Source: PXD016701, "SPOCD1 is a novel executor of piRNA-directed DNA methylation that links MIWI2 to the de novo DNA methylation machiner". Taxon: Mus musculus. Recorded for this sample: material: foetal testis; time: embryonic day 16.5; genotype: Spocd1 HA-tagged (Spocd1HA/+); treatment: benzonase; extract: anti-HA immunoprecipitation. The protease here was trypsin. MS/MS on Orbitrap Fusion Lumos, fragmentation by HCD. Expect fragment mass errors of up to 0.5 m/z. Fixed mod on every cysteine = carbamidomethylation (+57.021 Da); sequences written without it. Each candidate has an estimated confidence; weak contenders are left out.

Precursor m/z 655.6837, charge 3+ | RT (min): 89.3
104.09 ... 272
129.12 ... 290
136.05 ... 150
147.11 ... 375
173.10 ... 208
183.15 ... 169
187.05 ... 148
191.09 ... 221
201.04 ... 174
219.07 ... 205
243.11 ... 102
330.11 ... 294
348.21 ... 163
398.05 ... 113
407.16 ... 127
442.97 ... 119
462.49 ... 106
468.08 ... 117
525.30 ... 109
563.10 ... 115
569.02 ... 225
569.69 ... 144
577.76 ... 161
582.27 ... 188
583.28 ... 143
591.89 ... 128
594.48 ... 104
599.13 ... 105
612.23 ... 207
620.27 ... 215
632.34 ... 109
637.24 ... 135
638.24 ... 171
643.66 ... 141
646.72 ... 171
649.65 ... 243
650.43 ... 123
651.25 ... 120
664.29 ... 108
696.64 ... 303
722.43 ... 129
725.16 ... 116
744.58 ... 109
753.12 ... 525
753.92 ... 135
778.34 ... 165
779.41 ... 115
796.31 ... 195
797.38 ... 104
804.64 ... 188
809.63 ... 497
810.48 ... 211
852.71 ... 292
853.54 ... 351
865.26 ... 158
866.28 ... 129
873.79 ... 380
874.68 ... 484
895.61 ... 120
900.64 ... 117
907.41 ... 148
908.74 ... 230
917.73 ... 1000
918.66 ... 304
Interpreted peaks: y15^2 = 917.73, y12^2 = 753.12, y13^2 = 809.63, y14^2 = 873.79, y1 = 147.11, b14^2 = 853.54, y11^2 = 696.64, b3-H2O = 330.11, y1-H2O = 129.12, M immonium = 104.09, a2 = 191.09, b2 = 219.07, b2-H2O = 201.04, y6 = 778.34, b3 = 348.21, y7 = 907.41, y3 = 407.16, y10^2 or y5-NH3 = 632.34, b10^2 = 594.48
Match: MSELLKEVQEENKFLK
Probability correct: 0.99
Other candidates: none
Precursor mass error: +0.2 ppm | Share of listed intensity explained: 44% | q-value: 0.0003 | Neutral mass: 1964.029 Da | Residues the ladder does not order: K6-Q9, E11-K13